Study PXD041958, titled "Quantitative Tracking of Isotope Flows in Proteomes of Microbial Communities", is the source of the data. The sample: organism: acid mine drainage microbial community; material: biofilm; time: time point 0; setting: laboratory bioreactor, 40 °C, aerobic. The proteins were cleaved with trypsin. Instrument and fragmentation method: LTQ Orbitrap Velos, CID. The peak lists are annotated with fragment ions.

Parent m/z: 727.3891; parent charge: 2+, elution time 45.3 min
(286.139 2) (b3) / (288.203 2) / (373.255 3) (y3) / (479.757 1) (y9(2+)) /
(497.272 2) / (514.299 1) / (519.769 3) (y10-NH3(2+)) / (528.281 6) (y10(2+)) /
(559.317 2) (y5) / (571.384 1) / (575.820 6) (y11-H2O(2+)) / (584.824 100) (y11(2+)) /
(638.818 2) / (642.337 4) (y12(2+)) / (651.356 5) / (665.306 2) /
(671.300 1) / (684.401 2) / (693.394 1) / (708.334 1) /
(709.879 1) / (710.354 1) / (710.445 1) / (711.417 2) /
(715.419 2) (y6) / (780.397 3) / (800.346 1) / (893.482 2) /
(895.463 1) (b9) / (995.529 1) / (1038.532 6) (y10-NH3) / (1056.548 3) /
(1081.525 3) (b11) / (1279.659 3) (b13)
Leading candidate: VADLPGGERGEVVR (99%)
PTMs: none | Calculated mass: 1452.7685 Da | Mass error: -3.3 ppm | Explained intensity: 79% | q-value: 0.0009